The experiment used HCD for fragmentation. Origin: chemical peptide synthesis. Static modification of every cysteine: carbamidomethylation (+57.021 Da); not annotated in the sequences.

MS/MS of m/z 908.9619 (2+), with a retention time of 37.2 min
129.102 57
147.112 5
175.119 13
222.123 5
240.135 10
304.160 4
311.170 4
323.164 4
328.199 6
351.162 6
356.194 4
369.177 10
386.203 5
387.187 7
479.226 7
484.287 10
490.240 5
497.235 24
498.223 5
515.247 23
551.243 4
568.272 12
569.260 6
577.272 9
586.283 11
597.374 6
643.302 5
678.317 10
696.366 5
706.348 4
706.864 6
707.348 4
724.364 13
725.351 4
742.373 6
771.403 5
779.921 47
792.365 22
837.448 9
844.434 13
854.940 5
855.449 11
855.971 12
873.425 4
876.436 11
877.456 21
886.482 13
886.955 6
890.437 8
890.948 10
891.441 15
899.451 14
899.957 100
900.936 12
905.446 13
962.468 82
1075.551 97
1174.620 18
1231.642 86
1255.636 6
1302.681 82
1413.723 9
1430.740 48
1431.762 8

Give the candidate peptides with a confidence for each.
EEKQAGVLGLNTSWER - near certain

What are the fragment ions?
| m/z | ion |
|---|---|
| 175.119 | y1 |
| 304.160 | y2 |
| 328.199 | int KQA |
| 356.194 | int QAGV |
| 369.177 | b3-H2O |
| 386.203 | int EKQ |
| 387.187 | b3 |
| 490.240 | y3 |
| 497.235 | b4-H2O |
| 498.223 | b4-NH3 |
| 515.247 | b4 |
| 568.272 | b5-H2O |
| 569.260 | b5-NH3 |
| 577.272 | y4 |
| 586.283 | b5 |
| 643.302 | b6 |
| 678.317 | y5 |
| 706.864 | y13-H2O++ |
| 724.364 | b7-H2O |
| 725.351 | b7-NH3 |
| 742.373 | b7 |
| 771.403 | y14-NH3++ |
| 779.921 | y14++ |
| 792.365 | y6 |
| 837.448 | b8-H2O |
| 844.434 | y15++ |
| 855.449 | b8 |
| 899.957 | prec-H2O++ |
| 905.446 | y7 |
| 962.468 | y8 |
| 1075.551 | y9 |
| 1174.620 | y10 |
| 1231.642 | y11 |
| 1302.681 | y12 |
| 1413.723 | y13-NH3 |
| 1430.740 | y13 |

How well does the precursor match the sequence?
Error -1.3 ppm vs. calculated m/z 908.9630.